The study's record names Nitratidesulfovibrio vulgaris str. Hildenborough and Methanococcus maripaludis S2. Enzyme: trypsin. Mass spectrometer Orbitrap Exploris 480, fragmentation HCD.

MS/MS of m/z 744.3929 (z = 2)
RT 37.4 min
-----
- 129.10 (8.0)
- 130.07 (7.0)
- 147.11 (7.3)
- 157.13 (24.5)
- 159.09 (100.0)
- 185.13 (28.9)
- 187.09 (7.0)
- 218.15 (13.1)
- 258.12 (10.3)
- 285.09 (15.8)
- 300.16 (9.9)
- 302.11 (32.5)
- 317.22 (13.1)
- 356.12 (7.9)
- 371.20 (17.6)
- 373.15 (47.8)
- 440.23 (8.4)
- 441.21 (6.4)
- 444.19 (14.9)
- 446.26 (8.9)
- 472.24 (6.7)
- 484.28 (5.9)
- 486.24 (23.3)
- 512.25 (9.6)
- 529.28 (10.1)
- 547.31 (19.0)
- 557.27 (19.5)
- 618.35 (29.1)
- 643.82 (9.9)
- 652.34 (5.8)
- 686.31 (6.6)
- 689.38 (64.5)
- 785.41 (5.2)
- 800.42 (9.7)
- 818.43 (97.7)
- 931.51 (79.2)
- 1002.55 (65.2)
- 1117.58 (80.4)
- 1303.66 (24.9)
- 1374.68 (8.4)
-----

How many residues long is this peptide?
A total of 14 residues.

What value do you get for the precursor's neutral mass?
Mass (neutral) 1486.771 Da, computed as (m/z − 1.00728) × 2.

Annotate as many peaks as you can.
129.10 y1-18 | 147.11 y1 | 157.13 a2 | 159.09 imm W | 185.13 b2 | 218.15 y2 | 258.12 internal-AW | 300.16 internal-DAL | 302.11 internal-WD | 317.22 y3 | 373.15 internal-AWD | 444.19 internal-AWDA | 446.26 y4 | 486.24 b4 | 529.28 a5 | 547.31 y5 | 557.27 b5 | 618.35 y6 | 643.82 y12-17(2+) | 652.34 y12(2+) | 689.38 y7 | 800.42 y8-18 | 818.43 y8 | 931.51 y9 | 1002.55 y10 | 1117.58 y11 | 1303.66 y12

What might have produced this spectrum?
1. LAWDALEAATEVAK (0.99)

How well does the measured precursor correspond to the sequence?
m/z calculated: 744.3907. Resulting error: +3.0 ppm.